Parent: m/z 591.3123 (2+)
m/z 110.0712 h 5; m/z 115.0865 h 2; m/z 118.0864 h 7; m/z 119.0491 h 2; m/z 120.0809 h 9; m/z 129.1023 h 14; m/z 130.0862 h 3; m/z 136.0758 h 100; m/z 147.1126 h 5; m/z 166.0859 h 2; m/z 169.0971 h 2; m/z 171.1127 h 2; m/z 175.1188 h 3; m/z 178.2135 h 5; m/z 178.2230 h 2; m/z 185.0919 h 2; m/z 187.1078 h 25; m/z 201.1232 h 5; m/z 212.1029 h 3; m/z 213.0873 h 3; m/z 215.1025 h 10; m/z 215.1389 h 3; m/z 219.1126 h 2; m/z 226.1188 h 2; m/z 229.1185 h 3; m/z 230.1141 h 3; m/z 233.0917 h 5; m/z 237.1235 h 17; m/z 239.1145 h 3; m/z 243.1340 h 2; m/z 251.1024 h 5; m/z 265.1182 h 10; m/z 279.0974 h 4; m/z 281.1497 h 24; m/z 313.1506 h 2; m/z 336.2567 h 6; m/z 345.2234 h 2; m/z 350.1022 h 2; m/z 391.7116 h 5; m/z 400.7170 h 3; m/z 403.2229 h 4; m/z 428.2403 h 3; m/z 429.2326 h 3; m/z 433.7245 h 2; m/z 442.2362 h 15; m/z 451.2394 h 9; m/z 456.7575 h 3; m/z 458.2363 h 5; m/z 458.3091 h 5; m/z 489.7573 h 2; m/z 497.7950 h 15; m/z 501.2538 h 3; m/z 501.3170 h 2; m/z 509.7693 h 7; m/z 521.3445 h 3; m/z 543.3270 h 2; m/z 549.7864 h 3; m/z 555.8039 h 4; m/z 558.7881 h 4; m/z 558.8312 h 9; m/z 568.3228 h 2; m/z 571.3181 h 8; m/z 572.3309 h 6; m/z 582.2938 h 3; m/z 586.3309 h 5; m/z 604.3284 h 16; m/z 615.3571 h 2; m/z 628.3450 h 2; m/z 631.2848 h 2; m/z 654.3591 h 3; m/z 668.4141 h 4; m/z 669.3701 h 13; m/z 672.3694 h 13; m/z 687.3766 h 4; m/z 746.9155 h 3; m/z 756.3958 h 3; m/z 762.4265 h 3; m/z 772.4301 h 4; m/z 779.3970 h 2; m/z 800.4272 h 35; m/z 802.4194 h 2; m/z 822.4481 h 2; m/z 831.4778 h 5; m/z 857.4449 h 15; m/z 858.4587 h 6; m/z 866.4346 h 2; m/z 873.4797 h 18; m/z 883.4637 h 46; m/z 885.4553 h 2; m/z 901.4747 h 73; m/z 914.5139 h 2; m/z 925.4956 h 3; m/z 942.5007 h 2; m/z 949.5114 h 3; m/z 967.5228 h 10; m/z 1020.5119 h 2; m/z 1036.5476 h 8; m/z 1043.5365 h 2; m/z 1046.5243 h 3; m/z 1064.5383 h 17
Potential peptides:
- DVSRLTQTYV - 0.99
Precursor error: +1.1 ppm
Intensity explained: 62%
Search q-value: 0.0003
Protein match: Multidrug and toxin extrusion protein 1 (SLC47A1, Q96FL8)
Organism: Homo sapiens
Observed mass: 1180.610 Da
Stretches of unproven order: D1-V2, S3-R4
Fragment annotation: 118.0864 y1, 281.1497 y2, 967.5228 y8, 215.1025 b2, 458.2363 b4, 571.3181 b5, 672.3694 b6, 800.4272 b7, 400.7170 b7^2, 901.4747 b8, 451.2394 b8^2, 1064.5383 b9, 949.5114 y8-18, 654.3591 b6-18, 391.7116 b7-18^2, 883.4637 b8-18, 442.2362 b8-18^2, 1046.5243 b9-18, 187.1078 a2, 543.3270 a5, 772.4301 a7, 873.4797 a8, 1036.5476 a9, 212.1029 internal-TQ-18, 215.1389 internal-LT, 230.1141 internal-TQ, 237.1235 internal-TY-28, 265.1182 internal-TY, 136.0758 Imm-Y

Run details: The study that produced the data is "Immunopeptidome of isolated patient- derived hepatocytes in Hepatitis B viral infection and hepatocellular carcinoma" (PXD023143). The material is from Homo sapiens. Experimental condition: extract: HLA-I bound peptides (immunoprecipitation). Peptides analyzed as is, no protease digest. The fragmentation method was HCD, and the measurements were made on Orbitrap Fusion Lumos.